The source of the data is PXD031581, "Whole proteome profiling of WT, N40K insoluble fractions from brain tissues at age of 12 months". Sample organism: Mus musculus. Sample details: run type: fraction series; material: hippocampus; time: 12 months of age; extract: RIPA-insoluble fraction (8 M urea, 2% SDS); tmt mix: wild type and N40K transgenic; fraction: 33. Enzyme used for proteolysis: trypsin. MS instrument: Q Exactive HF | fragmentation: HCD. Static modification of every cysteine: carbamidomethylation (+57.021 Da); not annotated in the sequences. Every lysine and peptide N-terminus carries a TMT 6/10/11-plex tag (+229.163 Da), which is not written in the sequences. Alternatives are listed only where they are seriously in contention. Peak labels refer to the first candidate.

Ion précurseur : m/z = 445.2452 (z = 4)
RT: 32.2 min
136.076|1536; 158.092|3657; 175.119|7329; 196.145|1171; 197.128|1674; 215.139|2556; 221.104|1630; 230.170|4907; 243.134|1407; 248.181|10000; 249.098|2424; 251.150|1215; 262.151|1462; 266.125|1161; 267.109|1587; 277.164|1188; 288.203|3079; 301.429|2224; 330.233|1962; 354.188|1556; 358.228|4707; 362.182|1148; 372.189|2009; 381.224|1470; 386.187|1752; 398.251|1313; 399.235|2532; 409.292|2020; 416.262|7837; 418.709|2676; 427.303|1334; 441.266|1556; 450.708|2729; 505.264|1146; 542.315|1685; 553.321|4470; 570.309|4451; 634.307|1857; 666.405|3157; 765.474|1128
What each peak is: y1 +R at 175.119 | y2 +L at 288.203 | y3 +Q at 416.262 | y4 +H at 553.321 | y4²⁺ at 277.164 | y5 +L at 666.405 | y6 +V at 765.474 | b2 +GA at 358.228 | b3 +M[+15.9949] at 505.264 | b4 +E at 634.307 | b5²⁺ +H at 386.187 | b6²⁺ +E at 450.708 | y1-NH3 at 158.092 | y3-H2O at 398.251 | y3-NH3 at 399.235 | b3-CH4SO at 441.266 | b4-CH4SO at 570.309 | a2 at 330.233 | int. EL-CO at 215.139 | int. EL at 243.134 | int. EH-H2O at 249.098 | int. LH at 251.150 | int. HQ at 266.125 | int. EH at 267.109 | tag ion at 230.170
First choice: GAM[+15.9949]EHELVLHQLR
Reliability: very strong
Modifications: oxidation on M3 | Elemental formula: C74[13C]4H129N22[15N]O22S | Calculated monoisotopic mass: 1776.9508 Da | Error: +0.5 ppm | Bonds covered: 11 of 12 | Specificity: one end was not made by the enzyme | Order taken from the database: G1-A2